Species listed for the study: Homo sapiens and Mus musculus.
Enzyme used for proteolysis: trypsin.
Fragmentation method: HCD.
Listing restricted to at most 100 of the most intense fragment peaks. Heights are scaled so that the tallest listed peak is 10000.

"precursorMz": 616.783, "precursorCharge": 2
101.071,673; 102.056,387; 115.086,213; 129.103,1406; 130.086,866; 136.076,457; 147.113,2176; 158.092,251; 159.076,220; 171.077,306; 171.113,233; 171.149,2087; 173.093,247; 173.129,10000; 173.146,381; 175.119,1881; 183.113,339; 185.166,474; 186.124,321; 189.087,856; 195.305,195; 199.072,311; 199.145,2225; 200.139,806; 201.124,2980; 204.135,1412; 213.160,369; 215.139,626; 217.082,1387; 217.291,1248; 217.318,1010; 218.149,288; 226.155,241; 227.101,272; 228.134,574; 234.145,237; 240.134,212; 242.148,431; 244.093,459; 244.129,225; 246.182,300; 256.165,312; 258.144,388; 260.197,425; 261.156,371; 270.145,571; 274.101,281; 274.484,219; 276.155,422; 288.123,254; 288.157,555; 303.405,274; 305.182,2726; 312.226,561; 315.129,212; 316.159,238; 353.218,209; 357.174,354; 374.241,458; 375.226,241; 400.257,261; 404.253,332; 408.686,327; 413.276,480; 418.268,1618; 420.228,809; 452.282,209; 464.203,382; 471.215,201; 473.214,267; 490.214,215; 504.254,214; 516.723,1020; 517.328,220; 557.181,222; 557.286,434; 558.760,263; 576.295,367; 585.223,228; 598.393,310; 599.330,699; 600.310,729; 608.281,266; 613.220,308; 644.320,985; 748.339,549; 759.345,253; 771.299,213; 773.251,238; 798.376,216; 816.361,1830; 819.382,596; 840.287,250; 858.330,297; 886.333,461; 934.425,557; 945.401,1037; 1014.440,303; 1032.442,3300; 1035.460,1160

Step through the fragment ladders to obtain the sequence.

The neutral mass of the precursor (m/z 616.783, 2+) is 1231.551 Da.

Starting from water plus a proton (19.018), the y series reads from the C-terminus:
y1 147.113: +128.095 = K
y2 260.197: +113.084 = L/I
y3 420.228: +160.031 = C(+57.02)
y4 557.286: +137.058 = H
y5 644.320: +87.034 = S
y6 759.345: +115.025 = D
y7 816.361: +57.016 = G
y8 945.401: +129.040 = E
y9 1032.442: +87.041 = S
MH+ minus the last y ion: 200.12 = a gap, perhaps L/I + S, or T + V

For the b series, read from the N-terminus and start from a proton (1.007):
b2 201.124: +200.117 = a gap, perhaps L/I + S, or T + V
b3 288.157: +87.033 = S

Sequence with mass gaps: {200.117}SEGDSHC[Carbamidomethyl]LK. Mass does not tell L from I, so L stands for either.

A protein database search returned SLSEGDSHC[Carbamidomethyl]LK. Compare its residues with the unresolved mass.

The gap of 200.117 is SL, calculated 200.116.
The whole peptide comes to 1231.550 Da, against 1231.551 measured.

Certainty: almost certain, 99%
Peaks accounted for: 173.129 a2 | 1032.442 y9 | 201.124 b2 | 147.113 y1 | 816.361 y7 | 129.103 y1-H2O | 217.082 internal SE | 945.401 y8 | 516.723 y9²⁺ | 644.320 y5 | 130.086 y1-NH3 | 189.087 internal SE-CO | 420.228 y3 | 270.145 b3-H2O | 288.157 b3 | 557.286 y4 | 260.197 y2 | 102.056 immonium E | 464.203 y8-H2O²⁺ | 183.113 b2-H2O | 408.686 y7²⁺ | 199.072 internal SE-H2O | 1014.440 y9-H2O | 473.214 y8²⁺ | 759.345 y6